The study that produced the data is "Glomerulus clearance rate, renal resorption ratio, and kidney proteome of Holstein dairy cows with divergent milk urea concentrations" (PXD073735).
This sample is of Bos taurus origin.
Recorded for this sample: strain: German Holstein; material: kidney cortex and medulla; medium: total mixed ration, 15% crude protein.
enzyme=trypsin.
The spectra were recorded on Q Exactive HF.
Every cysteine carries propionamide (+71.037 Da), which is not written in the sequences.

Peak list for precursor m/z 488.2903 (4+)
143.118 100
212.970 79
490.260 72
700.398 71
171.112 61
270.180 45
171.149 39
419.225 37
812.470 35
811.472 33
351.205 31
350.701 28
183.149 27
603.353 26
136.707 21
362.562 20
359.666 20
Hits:
1. GIVVGIKLDQGVAPLAGTNK, highly likely
Mods: none; Formula: C87H152N24O26; Monoisotopic mass: 1949.1310 Da; Mass error: +0.6 ppm; Explained intensity: 56%; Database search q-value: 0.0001; Protein match: Fructose-bisphosphate aldolase B (ALDOB, Q3T0S5); Location: 102-121; Observed mass: 1949.132 Da; Residues the ladder does not order: G1-I2, V4-A13, P14-L15, G17-K20
Explained peaks: {"143.118": "a2", "171.112": "b2", "270.180": "b3", "350.701": "y7^2+", "419.225": "y4", "490.260": "y5", "700.398": "y7"}